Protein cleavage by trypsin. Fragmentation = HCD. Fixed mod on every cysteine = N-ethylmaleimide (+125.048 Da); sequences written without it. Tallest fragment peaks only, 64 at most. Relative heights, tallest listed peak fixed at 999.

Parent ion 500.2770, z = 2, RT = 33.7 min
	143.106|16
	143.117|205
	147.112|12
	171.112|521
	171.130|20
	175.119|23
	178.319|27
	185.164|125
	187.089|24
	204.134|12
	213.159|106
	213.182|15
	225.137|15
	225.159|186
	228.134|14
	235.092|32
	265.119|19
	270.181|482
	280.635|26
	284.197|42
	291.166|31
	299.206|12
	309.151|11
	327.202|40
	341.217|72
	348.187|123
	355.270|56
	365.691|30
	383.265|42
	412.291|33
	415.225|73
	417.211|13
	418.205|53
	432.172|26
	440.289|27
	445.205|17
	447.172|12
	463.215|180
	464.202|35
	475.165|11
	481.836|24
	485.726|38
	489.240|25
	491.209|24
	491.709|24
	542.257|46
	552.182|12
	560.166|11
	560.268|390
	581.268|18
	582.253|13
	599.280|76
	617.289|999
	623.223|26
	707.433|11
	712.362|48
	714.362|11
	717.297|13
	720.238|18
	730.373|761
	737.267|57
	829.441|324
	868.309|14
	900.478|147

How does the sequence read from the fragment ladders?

A neutral mass of 998.539 Da follows from the precursor at m/z 500.2770 with charge 2+.

y-ion ladder, read starting at the C-terminus, from H2O plus a proton (19.018):
y1 147.112: +128.094 = K
y2 204.134: +57.022 = G
y3 291.166: +87.032 = S
y4 348.187: +57.021 = G
y5 463.215: +115.028 = tentatively D
y6 560.268: +97.053 = P
y7 617.289: +57.021 = G
y8 730.373: +113.084 = L/I
y9 829.441: +99.068 = V
y10 900.478: +71.037 = A
Last y ion to whole peptide (MH+): 99.07 = V

The b series is read from the N-terminus and starts from a proton (1.007):
b2 171.112: +170.105 = tentatively A + V, or G + L/I, order unknown
b3 270.181: +99.069 = V
b4 383.265: +113.084 = L/I
b5 440.289: +57.024 = G

Reading, N- to C-terminus: VAVLGP[115.028]GSGK (unresolved stretches are given as masses). L = Leu or Ile.

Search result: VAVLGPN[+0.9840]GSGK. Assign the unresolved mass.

N[+0.9840] weighs 115.027, for the gap of 115.028.
Peptide mass: 998.540 Da (calculated).

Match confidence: high
Matched peaks:
  143.117 a2
  147.112 y1
  171.112 b2
  185.164 int VL-CO
  204.134 y2
  213.159 int VL
  270.181 b3
  280.635 y6^2
  284.197 int AVL
  291.166 y3
  309.151 y7^2
  341.217 int AVLG
  348.187 y4
  355.270 a4
  365.691 y8^2
  383.265 b4
  412.291 a5
  415.225 y9^2
  440.289 b5
  445.205 y5-H2O
  463.215 y5
  542.257 y6-H2O
  560.268 y6
  599.280 y7-H2O
  617.289 y7
  712.362 y8-H2O
  730.373 y8
  829.441 y9
  900.478 y10